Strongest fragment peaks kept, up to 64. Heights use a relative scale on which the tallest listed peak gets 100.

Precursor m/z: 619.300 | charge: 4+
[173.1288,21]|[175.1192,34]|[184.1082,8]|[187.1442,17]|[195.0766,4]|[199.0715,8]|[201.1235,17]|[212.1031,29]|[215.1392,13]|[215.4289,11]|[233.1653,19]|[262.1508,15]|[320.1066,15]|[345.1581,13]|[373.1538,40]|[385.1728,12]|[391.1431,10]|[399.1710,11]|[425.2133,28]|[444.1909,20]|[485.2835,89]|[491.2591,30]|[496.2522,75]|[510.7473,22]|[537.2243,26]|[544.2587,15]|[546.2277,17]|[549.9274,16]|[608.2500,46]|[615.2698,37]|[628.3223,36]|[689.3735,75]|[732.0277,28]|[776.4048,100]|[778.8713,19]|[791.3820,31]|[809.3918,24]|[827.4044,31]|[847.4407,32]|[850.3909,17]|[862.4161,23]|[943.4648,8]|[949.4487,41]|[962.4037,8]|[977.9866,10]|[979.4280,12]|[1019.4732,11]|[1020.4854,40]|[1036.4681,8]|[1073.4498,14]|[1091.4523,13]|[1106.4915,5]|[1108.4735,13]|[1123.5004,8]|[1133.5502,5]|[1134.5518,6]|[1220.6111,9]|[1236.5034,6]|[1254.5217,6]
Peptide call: SSLHAPFSPNSESLASAYHTNTR (secure)
Modified residues: none
Formula: C106H160N32O37
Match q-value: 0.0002
Source protein: Transcription factor 20 (Tcf20, Q9EPQ8)
Position in protein: 1074-1096
Protein's organism: Mus musculus
Peak assignments:
m/z 175.1192: y1
m/z 491.2591: y4
m/z 628.3223: y5
m/z 791.3820: y6
m/z 862.4161: y7
m/z 949.4487: y8
m/z 1020.4854: y9
m/z 510.7473: y9^2
m/z 1220.6111: y11
m/z 549.9274: y15^3
m/z 425.2133: b4
m/z 496.2522: b5
m/z 827.4044: b8
m/z 809.3918: b8-H2O

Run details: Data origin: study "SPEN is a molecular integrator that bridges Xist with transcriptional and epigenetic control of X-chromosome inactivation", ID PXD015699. Organism(s): Mus musculus. The sample: material: nuclear extract; extract: GFP-trap immunoprecipitate. The proteins were cleaved with trypsin. Which instrument and fragmentation? Q Exactive HF-X and HCD.